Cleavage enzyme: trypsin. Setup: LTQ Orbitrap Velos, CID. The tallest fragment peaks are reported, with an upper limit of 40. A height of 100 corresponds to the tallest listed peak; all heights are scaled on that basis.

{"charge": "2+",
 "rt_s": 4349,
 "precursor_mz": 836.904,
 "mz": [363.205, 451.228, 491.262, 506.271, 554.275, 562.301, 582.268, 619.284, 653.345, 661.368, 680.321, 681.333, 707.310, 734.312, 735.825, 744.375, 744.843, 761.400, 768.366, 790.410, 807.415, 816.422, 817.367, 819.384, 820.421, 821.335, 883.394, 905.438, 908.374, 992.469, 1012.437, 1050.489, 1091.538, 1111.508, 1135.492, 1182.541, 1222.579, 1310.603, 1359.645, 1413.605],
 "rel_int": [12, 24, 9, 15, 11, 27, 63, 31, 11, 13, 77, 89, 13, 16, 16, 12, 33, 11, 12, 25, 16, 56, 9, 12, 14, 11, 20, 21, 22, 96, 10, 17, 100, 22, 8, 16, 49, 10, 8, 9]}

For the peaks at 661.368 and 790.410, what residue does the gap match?
The gap equals 129.042 and corresponds to glutamate (E), which has a residue mass of 129.043.

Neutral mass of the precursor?
1671.793 Da, calculated as (m/z − 1.00728) × 2.

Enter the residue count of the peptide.
A total of 15 residues.

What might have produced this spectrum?
  AIEHMVSDEVAQCLK, probability 99%

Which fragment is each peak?
- 363.205: y3
- 451.228: b4
- 491.262: y4
- 554.275: a5
- 562.301: y5
- 582.268: b5
- 653.345: a6
- 661.368: y6
- 680.321: y12++
- 681.333: b6
- 707.310: b13++
- 744.843: y13++
- 768.366: b7
- 790.410: y7
- 883.394: b8
- 905.438: y8
- 992.469: y9
- 1012.437: b9
- 1091.538: y10
- 1111.508: b10
- 1182.541: b11
- 1222.579: y11
- 1310.603: b12
- 1359.645: y12
- 1413.605: b13

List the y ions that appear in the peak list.
y3, y4, y5, y6, y7, y8, y9, y10, y11, y12 and y13.

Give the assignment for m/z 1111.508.
The peak at m/z 1111.508 is b10: the first 10 residues (AIEHMVSDEV), charge 1+.

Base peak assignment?
That's y10 at m/z 1091.538, in other words the last 10 residues (VSDEVAQCLK), charge 1+.

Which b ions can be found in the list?
b4, b5, b6, b7, b8, b9, b10, b11, b12 and b13.